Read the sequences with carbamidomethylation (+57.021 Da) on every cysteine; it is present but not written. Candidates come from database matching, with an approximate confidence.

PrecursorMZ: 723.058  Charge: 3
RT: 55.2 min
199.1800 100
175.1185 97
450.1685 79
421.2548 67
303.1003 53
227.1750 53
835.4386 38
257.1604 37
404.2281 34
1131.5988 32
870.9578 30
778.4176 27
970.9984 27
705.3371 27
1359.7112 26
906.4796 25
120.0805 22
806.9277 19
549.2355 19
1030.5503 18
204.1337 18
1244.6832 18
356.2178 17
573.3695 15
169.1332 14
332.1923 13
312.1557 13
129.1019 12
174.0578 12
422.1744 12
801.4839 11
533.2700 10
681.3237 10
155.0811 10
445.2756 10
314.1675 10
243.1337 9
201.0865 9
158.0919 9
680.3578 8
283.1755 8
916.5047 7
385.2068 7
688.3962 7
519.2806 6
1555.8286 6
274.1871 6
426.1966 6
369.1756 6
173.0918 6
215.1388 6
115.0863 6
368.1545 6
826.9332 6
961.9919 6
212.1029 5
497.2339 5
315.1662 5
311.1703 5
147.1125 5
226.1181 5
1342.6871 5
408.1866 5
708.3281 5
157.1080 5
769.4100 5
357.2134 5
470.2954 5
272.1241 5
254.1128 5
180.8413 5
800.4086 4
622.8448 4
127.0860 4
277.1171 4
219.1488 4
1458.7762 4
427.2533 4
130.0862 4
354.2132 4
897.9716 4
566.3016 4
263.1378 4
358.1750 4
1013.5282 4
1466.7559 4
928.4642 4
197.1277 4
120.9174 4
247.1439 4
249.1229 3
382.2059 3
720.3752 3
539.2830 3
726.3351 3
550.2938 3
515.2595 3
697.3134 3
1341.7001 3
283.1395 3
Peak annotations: 147.1125 = y1 | 204.1337 = y2 | 332.1923 = y3 | 445.2756 = y4 | 573.3695 = y5 | 688.3962 = y6 | 801.4839 = y7 | 916.5047 = y8 | 1030.5503 = y9 | 1131.5988 = y10 | 566.3016 = y10^2 | 1244.6832 = y11 | 622.8448 = y11^2 | 1359.7112 = y12 | 680.3578 = y12^2 | 1458.7762 = y13 | 1555.8286 = y14 | 778.4176 = y14^2 | 806.9277 = y15^2 | 835.4386 = y16^2 | 870.9578 = y17^2 | 906.4796 = y18^2 | 970.9984 = y19^2 | 227.1750 = b2 | 356.2178 = b3 | 427.2533 = b4 | 129.1019 = y1-18 | 130.0862 = y1-17 | 315.1662 = y3-17 | 1013.5282 = y9-17 | 1341.7001 = y12-18 | 1342.6871 = y12-17 | 769.4100 = y14-18^2 | 826.9332 = y16-17^2 | 897.9716 = y18-17^2 | 961.9919 = y19-18^2 | 199.1800 = a2 | 127.0860 = int(GP-28) | 155.0811 = int(GP) | 169.1332 = int(PV-28) | 173.0918 = int(EA-28) | 197.1277 = int(PV) | 201.0865 = int(EA) | 212.1029 = int(GGP) | 215.1388 = int(LT) | 243.1337 = int(LE) | 254.1128 = int(EAA-18) | 272.1241 = int(EAA) | 283.1395 = int(AGGP) | 311.1703 = int(GGPV) | 312.1557 = int(PVD) | 314.1675 = int(LEA) | 357.2134 = int(LDK) | 369.1756 = int(GPVD) | 385.2068 = int(LEAA) | 470.2954 = int(LDKL)
ID: LLEAAGGPVDLTNDLDKLQGK [99%]
Matched intensity: 54%
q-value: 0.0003
Neutral mass: 2166.152 Da
Residues whose order the peaks leave open: none

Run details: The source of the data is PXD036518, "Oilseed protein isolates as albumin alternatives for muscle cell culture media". The study tests bulk oilseed protein isolates from rapeseed, cottonseed and soybean as cheap replacements for recombinant albumin in serum-free media for bovine muscle stem cells. The isolates were characterized by shotgun proteomics to relate their protein composition to their function in culture. Recorded for this sample: organism: Brassica napus; material: rapeseed protein isolate; extract: alkaline extraction, acid precipitation, soluble at pH 7.2, ultrafiltration 3 kDa. Proteins were digested with trypsin. Peptides were fragmented with HCD and the spectra were recorded on Orbitrap Exploris 480.